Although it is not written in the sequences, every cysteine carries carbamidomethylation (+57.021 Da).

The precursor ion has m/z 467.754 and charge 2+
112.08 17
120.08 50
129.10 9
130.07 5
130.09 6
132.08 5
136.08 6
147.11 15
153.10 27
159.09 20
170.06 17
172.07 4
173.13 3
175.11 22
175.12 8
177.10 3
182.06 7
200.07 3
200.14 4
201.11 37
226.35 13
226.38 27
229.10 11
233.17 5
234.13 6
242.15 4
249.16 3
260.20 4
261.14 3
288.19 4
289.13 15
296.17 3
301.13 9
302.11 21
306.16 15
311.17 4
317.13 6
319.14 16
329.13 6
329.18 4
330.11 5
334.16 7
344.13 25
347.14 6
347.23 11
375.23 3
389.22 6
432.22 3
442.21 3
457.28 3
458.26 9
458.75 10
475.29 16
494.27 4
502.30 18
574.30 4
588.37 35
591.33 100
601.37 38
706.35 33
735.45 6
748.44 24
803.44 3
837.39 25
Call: CSVLQSLK
Reliability: very high
Close rivals: n/a
Formula: C39H71N11O13S
Share of listed intensity explained: 18%
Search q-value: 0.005
Protein match: Centromere protein I (CENPI, Q92674)
Residues: 491-498
Species: Homo sapiens
Neutral mass: 933.493 Da
Order not shown by the fragments: C1-V3
Assigned peaks:
  588.37 y5
  475.29 y4
  319.14 a3
  147.11 y1
  347.23 y3
  458.75 p-H2O++
  129.10 y1-H2O
  458.26 y4-NH3
  130.09 y1-NH3
  329.13 b3-H2O
  347.14 b3
  260.20 y2
  457.28 y4-H2O
  442.21 b4-H2O

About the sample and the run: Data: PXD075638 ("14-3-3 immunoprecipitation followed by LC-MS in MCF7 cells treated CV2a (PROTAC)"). Species sampled: Homo sapiens. Conditions of this sample: strain: MCF7; material: cells; extract: pan-14-3-3 immunoprecipitation. Proteins were cut into peptides with trypsin. Spectra were acquired by HCD fragmentation; the instrument was Orbitrap Exploris 480.